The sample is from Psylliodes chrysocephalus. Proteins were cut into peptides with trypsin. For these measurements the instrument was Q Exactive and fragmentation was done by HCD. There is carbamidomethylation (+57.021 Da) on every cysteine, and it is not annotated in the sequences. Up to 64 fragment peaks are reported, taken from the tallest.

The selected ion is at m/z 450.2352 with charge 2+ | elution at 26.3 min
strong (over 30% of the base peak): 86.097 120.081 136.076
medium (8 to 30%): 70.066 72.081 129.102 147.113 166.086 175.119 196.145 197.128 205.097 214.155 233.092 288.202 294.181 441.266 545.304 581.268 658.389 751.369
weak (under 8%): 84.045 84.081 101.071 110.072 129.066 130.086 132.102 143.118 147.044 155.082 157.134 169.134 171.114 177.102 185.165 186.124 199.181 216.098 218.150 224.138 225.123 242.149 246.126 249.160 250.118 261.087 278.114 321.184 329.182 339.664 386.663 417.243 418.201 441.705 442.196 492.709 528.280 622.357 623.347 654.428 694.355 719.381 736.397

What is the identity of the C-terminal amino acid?
K (lysine).

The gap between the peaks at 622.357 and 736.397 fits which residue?
The gap comes to 114.040. The residue that fits is asparagine (N), residue mass 114.043.

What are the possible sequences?
YNTNIFK [very likely]

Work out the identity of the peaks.
84.08: imm. K-NH3
86.10: imm. L/I
120.08: imm. F
129.10: y(1)-H2O
130.09: y(1)-NH3
136.08: imm. Y
147.11: y(1)
216.10: internal NT
250.12: a(2)
261.09: b(2)-NH3
278.11: b(2)
294.18: y(2)
329.18: internal TNI
622.36: y(5)
736.40: y(6)

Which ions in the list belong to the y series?
y1, y2, y5 and y6.

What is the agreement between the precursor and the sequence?
From the calculated m/z, 450.2347, an error of +1.1 ppm follows.

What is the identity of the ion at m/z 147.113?
What appears at m/z 147.113 is y(1), namely the last residue (K), charge 1+.

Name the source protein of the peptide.
Ketimine reductase mu-crystallin (PSYICH_LOCUS1507, A0A9P0CHL8), residues 183 to 189.